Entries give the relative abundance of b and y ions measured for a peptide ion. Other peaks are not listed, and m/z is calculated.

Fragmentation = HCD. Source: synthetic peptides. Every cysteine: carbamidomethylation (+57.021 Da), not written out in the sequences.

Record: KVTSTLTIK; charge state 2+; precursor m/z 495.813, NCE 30
147.113 (3810) <y1+>
228.171 (1111) <b2+>
260.197 (953) <y2+>
329.218 (476) <b3+>
361.245 (635) <y3+>
517.298 (159) <b5+>
575.376 (318) <y5+>
630.382 (635) <b6+>
662.408 (1270) <y6+>
731.430 (953) <b7+>
763.456 (10000) <y7+>
844.514 (794) <b8+>
862.524 (4446) <y8+>

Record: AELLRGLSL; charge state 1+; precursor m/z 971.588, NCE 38
201.087 (9102) <b2+>
219.134 (897) <y2+>
314.171 (10000) <b3+>
427.255 (1025) <b4+>
545.341 (1282) <y5+>
583.356 (3333) <b5+>
640.378 (897) <b6+>
658.425 (2051) <y6+>
753.462 (769) <b7+>
771.509 (3589) <y7+>
840.494 (1282) <b8+>

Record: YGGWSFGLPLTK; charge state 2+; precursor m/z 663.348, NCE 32
147.113 (500) <y1+>
221.092 (2100) <b2+>
248.160 (2000) <y2+>
278.114 (2100) <b3+>
361.245 (300) <y3+>
458.297 (10000) <y4+>
464.193 (700) <b4+>
551.225 (500) <b5+>
571.381 (600) <y5+>
628.403 (3101) <y6+>
775.471 (2900) <y7+>
862.503 (5801) <y8+>
868.399 (100) <b8+>
1048.583 (500) <y9+>
1105.604 (900) <y10+>
1162.625 (1300) <y11+>

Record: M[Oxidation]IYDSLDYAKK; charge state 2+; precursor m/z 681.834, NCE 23
147.113 (1700) <y1+>
261.127 (7700) <b2+>
275.208 (1300) <y2+>
346.245 (1100) <y3+>
424.190 (4399) <b3+>
509.308 (2900) <y4+>
539.217 (2600) <b4+>
551.774 (1700) <y9++>
608.316 (200) <y10++>
624.335 (1400) <y5+>
626.249 (600) <b5+>
737.419 (1000) <y6+>
739.333 (300) <b6+>
824.451 (3000) <y7+>
854.360 (1300) <b7+>
939.478 (4199) <y8+>
1017.423 (300) <b8+>
1088.460 (600) <b9+>
1102.542 (10000) <y9+>
1215.626 (500) <y10+>

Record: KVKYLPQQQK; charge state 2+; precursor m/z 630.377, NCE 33
147.113 (900) <y1+>
228.171 (1200) <b2+>
275.171 (700) <y2+>
356.266 (700) <b3+>
403.230 (800) <y3+>
516.795 (2000) <y8++>
519.329 (600) <b4+>
531.289 (400) <y4+>
566.330 (400) <y9++>
628.341 (10000) <y5+>
632.413 (1700) <b5+>
741.425 (3101) <y6+>
857.524 (400) <b7+>
904.489 (3000) <y7+>
985.583 (400) <b8+>
1032.584 (3201) <y8+>
1131.652 (1300) <y9+>